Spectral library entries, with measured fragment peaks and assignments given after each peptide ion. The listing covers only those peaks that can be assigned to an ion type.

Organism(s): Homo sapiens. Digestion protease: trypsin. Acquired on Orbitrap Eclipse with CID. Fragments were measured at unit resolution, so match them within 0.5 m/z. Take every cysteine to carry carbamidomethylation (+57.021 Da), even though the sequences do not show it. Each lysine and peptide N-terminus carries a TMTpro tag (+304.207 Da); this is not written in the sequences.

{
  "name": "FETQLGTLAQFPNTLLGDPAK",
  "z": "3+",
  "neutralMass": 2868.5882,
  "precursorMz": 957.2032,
  "mz": [451.34,619.44,620.44,665.55,734.46,739.09,771.10,791.50,803.21,810.46,904.55,923.56,974.30,983.74,1017.70,1040.04,1068.81,1081.62,1194.64,1195.63,1265.73,1329.76,1330.76,1393.77,1394.75,1540.87,1541.84],
  "I": [19.79,81.49,17.35,30.86,19.32,24.69,100.00,71.63,12.74,10.92,32.15,11.27,27.78,12.46,13.00,13.90,15.56,19.76,22.46,13.06,17.57,44.73,22.81,37.82,24.05,45.04,33.89],
  "annotation": ["y1","y3","y3+i","y10(2+)","y4","y11(2+)","b11(2+)","y5","y12(2+)","b4","y6","b5","y16(2+)","b15(2+)","y7","b16(2+)","b17(2+)","b7","b8","b8+i","b9","y10","y10+i","b10","b10+i","b11","b11+i"]
}
Est. probability: 99%

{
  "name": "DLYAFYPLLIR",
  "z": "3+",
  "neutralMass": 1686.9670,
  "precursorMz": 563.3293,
  "mz": [288.23,306.28,384.29,387.81,401.19,457.65,461.37,496.93,514.48,533.31,539.40,611.46,612.47,644.54,696.37,701.07,767.43,768.47,774.51,775.53,914.48,915.46,921.61,922.56,1077.60],
  "I": [4.22,16.94,11.82,24.54,4.96,38.70,15.77,13.43,8.80,7.99,77.10,100.00,26.20,6.87,18.44,14.54,37.74,7.76,31.52,10.91,41.70,12.20,14.66,4.13,10.49],
  "annotation": ["y2","y5(2+)","y3-NH3 or b4(2+)","y6(2+)","y3","b5(2+)","y7(2+)","y8(2+)","y4","b2","b6(2+)","y5","y5+i","b8(2+)","b3","b9(2+)","b4","b4+i","y6","y6+i","b5","b5+i","y7","y7+i","b6"]
}
Est. probability: 99%

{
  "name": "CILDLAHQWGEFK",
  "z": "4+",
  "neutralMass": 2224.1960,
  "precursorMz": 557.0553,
  "mz": [299.79,451.33,452.34,578.31,598.37,599.35,628.58,721.55,750.11,768.09,806.44,814.64],
  "I": [25.39,37.35,6.96,4.28,18.09,5.45,3.06,22.14,12.84,8.48,2.27,100.00],
  "annotation": ["y2(2+)","y1","y1+i","b2","y2","y2+i","b8(2+)","b9(2+)","b10(2+)","y10(2+)","b4","b11(2+)"]
}
Est. probability: 99%

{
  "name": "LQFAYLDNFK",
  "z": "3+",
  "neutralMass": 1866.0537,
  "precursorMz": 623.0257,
  "mz": [451.35,452.33,464.39,470.87,520.94,546.28,598.37,599.36,700.02,709.08,712.56,725.41,764.45,765.46,810.41,811.45,827.36,828.44,927.52,928.50],
  "I": [74.71,21.39,39.72,6.21,43.02,4.36,17.46,4.61,12.48,100.00,14.29,5.69,20.09,9.12,25.07,7.63,13.38,3.70,22.77,9.58],
  "annotation": ["y1","y1+i","b5(2+)","y5(2+)","b6(2+)","b2","y2","y2+i","b9-H2O(2+)","b9(2+)","y3","y9(2+)","b4","b4+i","y4-NH3","y4-NH3+i","y4","y4+i","b5","b5+i"]
}
Est. probability: 99%

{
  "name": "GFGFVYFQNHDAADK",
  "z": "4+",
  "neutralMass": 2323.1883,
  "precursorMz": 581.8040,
  "mz": [283.71,319.22,451.31,452.28,505.00,537.99,548.38,561.91,566.36,601.93,626.06,637.40,675.50,713.43,714.46,748.11,751.46,757.07,806.63,809.14,812.45,813.48,844.60,880.14,975.50,976.57],
  "I": [18.38,10.78,49.61,7.07,51.03,33.96,9.18,19.29,55.86,19.95,10.69,14.99,56.88,41.97,13.33,13.75,5.36,100.00,9.56,14.16,37.48,13.99,94.78,48.61,7.93,4.51],
  "annotation": ["y2(2+) or b3(2+)","y3(2+)","y1","y1+i","y10(3+)","y7(2+)","y2-H2O or b3-H2O","b7(2+)","y2 or b3","y8(2+)","b8(2+)","y3","y9(2+)","b4","b4+i","y10-H2O(2+)","b10(2+)","y10(2+)","y11(2+)","b11(2+)","b5","b5+i","b12(2+)","y12(2+) or b13(2+)","b6","b6+i"]
}
Est. probability: 99%